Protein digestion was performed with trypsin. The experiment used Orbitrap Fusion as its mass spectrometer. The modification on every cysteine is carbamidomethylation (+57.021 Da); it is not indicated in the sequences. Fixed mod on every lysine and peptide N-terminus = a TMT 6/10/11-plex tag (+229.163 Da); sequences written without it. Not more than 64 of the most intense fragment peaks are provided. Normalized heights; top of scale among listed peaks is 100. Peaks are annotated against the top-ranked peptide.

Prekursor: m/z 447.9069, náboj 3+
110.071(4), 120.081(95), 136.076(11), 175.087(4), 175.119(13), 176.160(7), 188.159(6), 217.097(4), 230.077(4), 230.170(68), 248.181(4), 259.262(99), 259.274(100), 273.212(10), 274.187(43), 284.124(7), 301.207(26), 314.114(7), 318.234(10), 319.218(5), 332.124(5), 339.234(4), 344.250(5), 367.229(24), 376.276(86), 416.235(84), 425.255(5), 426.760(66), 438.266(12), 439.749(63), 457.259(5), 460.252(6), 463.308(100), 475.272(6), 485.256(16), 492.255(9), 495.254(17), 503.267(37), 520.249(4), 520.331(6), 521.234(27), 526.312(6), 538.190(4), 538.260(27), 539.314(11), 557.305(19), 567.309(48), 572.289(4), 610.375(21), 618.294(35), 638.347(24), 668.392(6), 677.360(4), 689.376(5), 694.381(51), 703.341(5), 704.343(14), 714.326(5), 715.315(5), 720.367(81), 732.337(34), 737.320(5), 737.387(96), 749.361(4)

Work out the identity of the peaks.
110.07 Imm-H, 120.08 Imm-F, 175.12 y1, 230.17 intact tag, 274.19 y2, 339.23 a1, 367.23 b1, 438.27 b2, 460.25 y4, 539.31 a3, 557.31 y5, 567.31 b3, 638.35 b4

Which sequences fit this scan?
HAEAFPADVR
Estimated confidence: 99%